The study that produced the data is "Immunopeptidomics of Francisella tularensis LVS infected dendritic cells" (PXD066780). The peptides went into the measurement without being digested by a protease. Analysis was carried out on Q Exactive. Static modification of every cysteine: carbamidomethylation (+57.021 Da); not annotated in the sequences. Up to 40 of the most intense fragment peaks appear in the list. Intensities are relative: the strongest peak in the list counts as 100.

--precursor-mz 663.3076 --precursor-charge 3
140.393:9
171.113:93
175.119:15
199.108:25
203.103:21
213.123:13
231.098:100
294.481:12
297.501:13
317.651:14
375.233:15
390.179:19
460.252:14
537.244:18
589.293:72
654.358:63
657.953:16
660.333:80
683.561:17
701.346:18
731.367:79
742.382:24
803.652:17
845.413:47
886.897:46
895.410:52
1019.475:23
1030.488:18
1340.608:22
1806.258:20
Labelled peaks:
203.10 y2
460.25 y4
589.29 y5
660.33 y6
731.37 y7
845.41 y8
1019.48 y10
1340.61 y13
895.41 y17++
199.11 b2
537.24 y11-NH3++
886.90 y17-NH3++
171.11 a2
Proposed sequence: TPPSQHSYASSNAAERTPS, 99%
Cleavages seen: 9 of 18
Protein: Neurogenic locus notch homolog protein 2 (Notch2, O35516)
Organism: Mus musculus
Order not shown by the fragments: T1-P2, P3-H6, S7-A9, R16-T17, P18-S19